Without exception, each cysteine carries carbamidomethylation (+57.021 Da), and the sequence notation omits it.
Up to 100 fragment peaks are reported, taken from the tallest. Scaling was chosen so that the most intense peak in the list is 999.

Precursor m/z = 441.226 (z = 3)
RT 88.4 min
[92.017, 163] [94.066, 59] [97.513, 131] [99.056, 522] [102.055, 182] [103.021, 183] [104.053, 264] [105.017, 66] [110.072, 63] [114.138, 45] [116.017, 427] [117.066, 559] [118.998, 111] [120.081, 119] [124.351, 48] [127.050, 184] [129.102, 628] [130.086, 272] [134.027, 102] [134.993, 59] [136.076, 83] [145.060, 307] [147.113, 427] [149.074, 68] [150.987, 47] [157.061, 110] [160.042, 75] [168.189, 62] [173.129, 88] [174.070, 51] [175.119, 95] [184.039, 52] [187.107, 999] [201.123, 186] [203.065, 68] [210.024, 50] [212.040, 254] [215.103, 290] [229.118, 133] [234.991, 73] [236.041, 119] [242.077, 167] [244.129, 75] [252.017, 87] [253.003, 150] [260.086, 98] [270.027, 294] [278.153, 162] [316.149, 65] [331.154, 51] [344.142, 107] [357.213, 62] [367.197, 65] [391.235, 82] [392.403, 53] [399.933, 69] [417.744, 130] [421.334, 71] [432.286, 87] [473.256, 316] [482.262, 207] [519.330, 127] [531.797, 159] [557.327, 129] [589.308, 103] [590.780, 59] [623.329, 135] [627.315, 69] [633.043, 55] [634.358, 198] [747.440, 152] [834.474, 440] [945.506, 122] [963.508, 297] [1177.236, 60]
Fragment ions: 102.055 (imm. E), 104.053 (imm. M), 117.066 (a2), 127.050 (b2-H2O), 129.102 (y1-H2O), 130.086 (y1-NH3), 145.060 (b2), 147.113 (y1), 242.077 (b3-H2O), 260.086 (b3), 278.153 (y2), 316.149 (internal VES), 344.142 (internal DVE), 357.213 (internal LDK), 391.235 (y3), 417.744 (y7++), 473.256 (y8-H2O++), 482.262 (y8++), 519.330 (y4), 531.797 (y9++), 589.308 (y10++), 634.358 (y5), 747.440 (y6), 834.474 (y7), 945.506 (y8-H2O), 963.508 (y8)
Match: GSDVESLDKLMK
Confidence: near certain, 99%
Calculated monoisotopic mass: 1320.6595 Da
Intensity explained: 47%
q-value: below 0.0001
Source protein: ATP-dependent zinc metalloprotease YME1L1 (YME1L1, Q96TA2)
Location: 245-256
Neutral mass: 1320.656 Da
Residues whose order the peaks leave open: G1-S2

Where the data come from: The study's record names Homo sapiens and Mus musculus. Proteolysis: trypsin. Acquisition instrument: Q Exactive.